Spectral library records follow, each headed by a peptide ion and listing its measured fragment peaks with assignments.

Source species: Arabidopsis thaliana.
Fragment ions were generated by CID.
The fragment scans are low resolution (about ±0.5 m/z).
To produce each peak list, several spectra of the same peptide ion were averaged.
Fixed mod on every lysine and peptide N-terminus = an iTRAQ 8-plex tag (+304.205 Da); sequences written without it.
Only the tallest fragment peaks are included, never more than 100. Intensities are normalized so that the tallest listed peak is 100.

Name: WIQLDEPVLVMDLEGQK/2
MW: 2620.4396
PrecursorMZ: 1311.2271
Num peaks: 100
451.3 12 y1
491.4 11 b1
547.6 7
604.5 16 b2
636.5 13 y3
661.5 7
732.4 24 b3
808.5 7
845.5 13 b4
877.9 6
878.6 31 y5
879.5 7 y5 M+1
887.5 6
907.5 9
918.6 14
919.7 6
960.6 82 b5
961.6 19 b5 M+1
993.1 6
993.7 8 y6
1034.3 9
1046.3 6
1047.5 21
1088.9 8
1089.7 49 b6
1090.6 13 b6 M+1
1100.8 7
1122.4 8
1124.6 16 y7
1139.6 9
1191.1 6
1191.9 11
1192.7 13
1193.8 9
1196.6 7
1201.0 7
1209.7 7
1210.6 100
1211.6 41
1221.8 7
1223.8 15 y8
1229.4 7
1230.8 6
1234.7 9
1235.8 6
1237.9 8
1244.5 6
1250.9 7
1258.1 10
1269.5 6
1274.8 10
1275.5 7
1276.7 6
1277.4 9
1278.3 6
1280.6 9
1281.7 27
1282.7 10
1284.5 7
1285.8 22 b8
1286.8 7 b8 M+1
1288.0 7
1289.1 12
1289.9 6
1291.9 25
1292.8 18
1293.9 29
1294.9 16
1295.9 7
1301.4 7
1398.8 17 b9
1399.8 7 b9 M+1
1489.2 6
1497.8 23 b10
1498.9 11 b10 M+1
1514.9 7 y11-H2O
1532.4 14
1533.0 30 y11
1534.0 17 y11 M+1
1629.1 7 b11
1644.0 22 y12-H2O
1661.8 55 y12
1662.9 24 y12 M+1
1706.0 6
1710.2 7
1711.0 6
1744.1 29 b12
1745.1 12 b12 M+1
1777.2 17 y13
1778.3 7 y13 M+1
1807.9 6
1808.9 6
1810.0 16
1811.0 11
1857.1 8 b13
1858.1 6 b13 M+1
1890.1 17 y14
1891.1 6 y14 M+1
1986.9 17
1987.9 9
Probability: 99%

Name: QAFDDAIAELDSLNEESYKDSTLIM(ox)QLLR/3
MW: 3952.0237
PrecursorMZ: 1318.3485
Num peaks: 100
433.3 2
504.3 1
612.4 2
676.4 1
766.3 7 b4
767.5 2 b4 M+1
881.4 9 b5
882.5 4 b5 M+1
913.1 1
944.8 2
952.6 2
1026.6 7
1027.6 4
1065.0 2
1065.7 4 b7
1066.6 3 b7 M+1
1090.6 9 y9
1091.7 4 y9 M+1
1092.7 2
1130.9 1
1136.7 2 b8
1137.6 1 b8 M+1
1190.1 1
1198.8 8
1199.6 3
1205.6 2 y10
1206.6 2 y10 M+1
1222.5 2
1230.9 13 y18++
1231.8 8
1265.5 3 b9
1266.4 3 b9 M+1
1267.3 1
1285.9 2
1287.1 1
1288.3 2 y19++
1289.6 1
1291.4 12
1292.4 5
1297.1 23
1297.8 100
1375.0 2
1378.9 2 b10
1410.0 2
1412.9 2
1414.0 1
1423.8 2
1431.6 1
1432.5 11 b20++
1433.5 5
1445.2 2
1493.7 9 b11
1494.8 7 b11 M+1
1495.7 3
1505.1 5
1506.0 3
1528.1 1
1537.1 7
1538.2 5
1562.4 1
1563.1 3
1564.2 2
1575.1 1
1583.1 2
1594.6 5 y25++
1595.6 4
1620.3 1
1639.7 4
1652.3 2
1675.8 1
1693.8 1
1725.8 2
1729.8 3
1730.6 1
1761.2 4
1762.3 2
1784.7 4
1785.7 4
1793.3 3
1794.0 3
1795.0 2
1816.6 6
1817.5 4
1825.4 5
1826.3 6
1827.4 2
1835.9 2
1836.8 2
1837.7 1
1858.5 1
1867.8 4
1868.7 3
1869.6 1
1890.3 2
1891.2 2
1896.5 1
1897.4 1
1905.3 2
1906.2 1
1938.0 2
Probability: 99%